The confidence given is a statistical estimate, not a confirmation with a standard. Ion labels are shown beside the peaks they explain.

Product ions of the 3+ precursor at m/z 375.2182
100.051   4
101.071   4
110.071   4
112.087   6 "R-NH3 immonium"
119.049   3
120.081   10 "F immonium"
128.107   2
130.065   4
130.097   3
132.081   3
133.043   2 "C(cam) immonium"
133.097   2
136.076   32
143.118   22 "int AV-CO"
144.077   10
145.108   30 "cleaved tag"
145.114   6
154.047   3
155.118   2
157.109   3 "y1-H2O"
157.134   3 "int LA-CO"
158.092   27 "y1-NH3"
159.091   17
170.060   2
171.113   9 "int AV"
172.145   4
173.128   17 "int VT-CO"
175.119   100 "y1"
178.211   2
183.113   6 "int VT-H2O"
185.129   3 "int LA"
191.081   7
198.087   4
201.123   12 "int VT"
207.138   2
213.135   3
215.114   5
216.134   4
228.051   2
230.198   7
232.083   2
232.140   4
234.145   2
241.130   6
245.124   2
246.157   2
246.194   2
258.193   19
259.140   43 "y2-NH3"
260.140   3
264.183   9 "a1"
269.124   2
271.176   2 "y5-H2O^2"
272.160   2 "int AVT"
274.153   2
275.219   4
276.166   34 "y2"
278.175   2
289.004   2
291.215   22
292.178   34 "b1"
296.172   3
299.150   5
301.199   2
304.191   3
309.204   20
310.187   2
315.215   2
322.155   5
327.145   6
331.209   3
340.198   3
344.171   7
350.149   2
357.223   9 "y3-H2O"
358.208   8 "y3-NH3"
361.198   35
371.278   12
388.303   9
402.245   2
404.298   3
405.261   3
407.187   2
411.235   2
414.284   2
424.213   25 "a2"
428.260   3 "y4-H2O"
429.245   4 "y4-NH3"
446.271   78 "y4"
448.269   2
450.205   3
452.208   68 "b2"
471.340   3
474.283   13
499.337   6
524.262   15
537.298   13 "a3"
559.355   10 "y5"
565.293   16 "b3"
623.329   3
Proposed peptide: (+144.10)-FC(+57.02)LLAVTR (prob. 98%)
Mods: an iTRAQ 4-plex tag on the N-terminus and carbamidomethylation on C2
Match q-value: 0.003
Protein: Lymphocyte antigen 6K (Ly6k, Q9CWP4)
Residues: 46-53
Species: Mus musculus
Measured neutral mass: 1122.633 Da
Order taken from the database: A5-V6

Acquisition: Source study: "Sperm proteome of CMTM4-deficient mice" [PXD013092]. Origin (species): Mus musculus. The sample: material: sperm; itraq mix: Cmtm4 knockout and wild type. Proteins were subjected to digestion with trypsin. MS used: Q Exactive.